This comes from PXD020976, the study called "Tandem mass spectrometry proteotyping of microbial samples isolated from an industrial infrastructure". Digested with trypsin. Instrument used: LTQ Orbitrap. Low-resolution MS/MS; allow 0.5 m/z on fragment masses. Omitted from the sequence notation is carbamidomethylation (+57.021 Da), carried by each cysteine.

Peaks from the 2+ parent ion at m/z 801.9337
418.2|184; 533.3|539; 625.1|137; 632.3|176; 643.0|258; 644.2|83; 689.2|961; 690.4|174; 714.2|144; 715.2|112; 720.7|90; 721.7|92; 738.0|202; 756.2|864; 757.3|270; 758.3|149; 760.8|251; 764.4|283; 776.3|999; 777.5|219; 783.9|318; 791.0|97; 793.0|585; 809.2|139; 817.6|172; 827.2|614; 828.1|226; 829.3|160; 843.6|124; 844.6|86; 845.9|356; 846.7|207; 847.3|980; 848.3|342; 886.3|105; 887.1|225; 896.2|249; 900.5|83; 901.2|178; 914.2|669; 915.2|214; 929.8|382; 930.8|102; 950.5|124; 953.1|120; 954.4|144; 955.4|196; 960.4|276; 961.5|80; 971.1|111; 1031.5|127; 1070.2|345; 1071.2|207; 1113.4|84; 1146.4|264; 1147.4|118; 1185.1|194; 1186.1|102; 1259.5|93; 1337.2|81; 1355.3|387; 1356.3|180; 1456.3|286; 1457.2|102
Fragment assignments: y(4) 418.2, y(5) 533.3, b(6)-H2O 625.1, y(6) 632.3, b(6) 643.0, b(6) iso1 644.2, y(7) 689.2, y(7) iso1 690.4, b(7) 756.2, b(7) iso1 757.3, y(8) 776.3, y(8) iso1 777.5, precursor-H2O 2+ 793.0, b(8)-H2O 809.2, b(8) 827.2, b(8) iso1 828.1, y(9) 847.3, y(9) iso1 848.3, b(9)-H2O 896.2, b(9) 914.2, b(9) iso1 915.2, y(10) 960.4, y(10) iso1 961.5, b(10) 971.1, y(11) 1031.5, b(11) 1070.2, b(11) iso1 1071.2, y(12) 1146.4, y(12) iso1 1147.4, y(13) 1259.5, b(14) 1355.3, b(14) iso1 1356.3
Best match: TELIDAIASGVDGLTK
Estimated confidence: 99%
PTMs: none; Molecular formula: C69H119N17O26; Calculated mass: 1601.8512 Da; Bond coverage: 11 of 15; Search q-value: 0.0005; Protein match: DNA-binding protein HU-beta (hupB_2, A0A1C0XHZ1); Position in protein: 4-19; Order not shown by the fragments: T1-L3, G13-L14, T15-K16